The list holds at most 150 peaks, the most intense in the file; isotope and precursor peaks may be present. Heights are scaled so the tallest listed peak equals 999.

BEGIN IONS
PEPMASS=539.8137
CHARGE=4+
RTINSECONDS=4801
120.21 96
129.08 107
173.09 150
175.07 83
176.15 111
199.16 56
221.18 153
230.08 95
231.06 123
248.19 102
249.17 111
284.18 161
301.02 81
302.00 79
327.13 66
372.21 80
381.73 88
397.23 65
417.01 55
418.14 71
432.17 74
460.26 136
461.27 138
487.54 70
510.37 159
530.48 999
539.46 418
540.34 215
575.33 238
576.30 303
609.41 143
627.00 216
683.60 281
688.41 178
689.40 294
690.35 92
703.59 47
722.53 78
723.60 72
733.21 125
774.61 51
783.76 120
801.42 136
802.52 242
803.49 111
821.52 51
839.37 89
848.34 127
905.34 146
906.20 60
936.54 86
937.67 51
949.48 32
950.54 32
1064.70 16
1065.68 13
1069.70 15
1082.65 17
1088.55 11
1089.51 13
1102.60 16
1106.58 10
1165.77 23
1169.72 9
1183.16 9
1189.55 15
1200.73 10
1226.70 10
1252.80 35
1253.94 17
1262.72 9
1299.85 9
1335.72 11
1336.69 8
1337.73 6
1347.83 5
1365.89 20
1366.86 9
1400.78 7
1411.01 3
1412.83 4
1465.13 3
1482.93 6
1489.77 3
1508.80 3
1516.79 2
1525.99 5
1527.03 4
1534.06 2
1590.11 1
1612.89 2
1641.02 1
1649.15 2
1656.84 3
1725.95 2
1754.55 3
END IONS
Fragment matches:
| m/z | ion |
|---|---|
| 284.18 | y2 +HK |
| 397.23 | y3 +L |
| 199.16 | y3^2 |
| 510.37 | y4 +L |
| 609.41 | y5 +V |
| 722.53 | y6 +L |
| 821.52 | y7 +V |
| 936.54 | y8 +D |
| 1064.70 | y9 +K |
| 1165.77 | y10 +T |
| 1252.80 | y11 +S |
| 627.00 | y11^2 |
| 1365.89 | y12 +L |
| 683.60 | y12^2 |
| 733.21 | y13^2 +V |
| 783.76 | y14^2 +T |
| 848.34 | y15^2 +E |
| 905.34 | y16^2 +N |
| 249.17 | b2 +FT |
| 1335.72 | b12 |
| 129.08 | y1-H2O |
| 231.06 | b2-H2O |
| 487.54 | b9-H2O^2 |
| 221.18 | a2 |
| 120.21 | immonium F |
| 937.67 | y8 iso1 |
| 1065.68 | y9 iso1 |
| 1253.94 | y11 iso1 |
| 1336.69 | b12 iso1 |
| 1366.86 | y12 iso1 |
Putative peptide: FTVNETVLSTKDVLVLLHK, probability 99%
PTMs: none | Chemical formula: C99H166N24O29 | Monoisotopic mass: 2155.2253 Da | Explained intensity: 34% | Backbone bonds with an ion: 16 of 18 | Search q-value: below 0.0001 | Source protein: Nucleolar pre-ribosomal-associated protein 1 (URB1, O60287) | Taxon: Homo sapiens | Precursor neutral mass: 2155.226 Da

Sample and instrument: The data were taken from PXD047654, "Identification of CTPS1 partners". Sample: Homo sapiens. The study asks which proteins associate with the CTP synthetase CTPS1. GFP-tagged CTPS1 or GFP alone was stably expressed in CTPS1-knockout HEK293T cells and pulled down with anti-GFP beads for interactor identification by LC-MS/MS, with four independent samples per bait. Recorded for this sample: strain: HEK293T; material: cells; extract: GFP-Trap immunoprecipitate, on-bead tryptic digest. Digestion protease: trypsin. Measured on Orbitrap Fusion (HCD). Fragment masses are of low resolution, good to about 0.5 m/z.